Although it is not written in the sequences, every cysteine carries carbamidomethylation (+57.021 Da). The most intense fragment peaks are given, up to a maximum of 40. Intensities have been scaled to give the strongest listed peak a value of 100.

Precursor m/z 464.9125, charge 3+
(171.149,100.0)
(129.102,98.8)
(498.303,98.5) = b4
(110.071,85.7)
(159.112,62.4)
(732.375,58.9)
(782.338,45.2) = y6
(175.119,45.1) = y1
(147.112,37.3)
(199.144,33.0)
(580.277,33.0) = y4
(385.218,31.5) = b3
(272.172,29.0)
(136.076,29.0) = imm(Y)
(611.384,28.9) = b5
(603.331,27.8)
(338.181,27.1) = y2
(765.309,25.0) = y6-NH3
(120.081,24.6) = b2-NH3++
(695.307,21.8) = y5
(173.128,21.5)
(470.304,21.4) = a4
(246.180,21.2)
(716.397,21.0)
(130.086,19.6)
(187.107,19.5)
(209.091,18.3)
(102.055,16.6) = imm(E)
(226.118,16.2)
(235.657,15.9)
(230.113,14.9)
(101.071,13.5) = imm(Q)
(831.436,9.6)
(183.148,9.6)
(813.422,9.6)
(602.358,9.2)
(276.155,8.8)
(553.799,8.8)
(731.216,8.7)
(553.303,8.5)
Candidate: VRELISDNQYR (high)
Protein's organism: Homo sapiens
Precursor neutral mass: 1391.716 Da
Stretches of unproven order: V1-E3, N8-Q9

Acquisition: In terms of species, the sample is from Homo sapiens. The sample: strain: M9-ENL1; material: cell lysate; extract: neutravidin pull-down with biotinylated micheliolide probe. Proteolysis was carried out with trypsin. Acquisition details: instrument Q Exactive Plus, fragmentation HCD.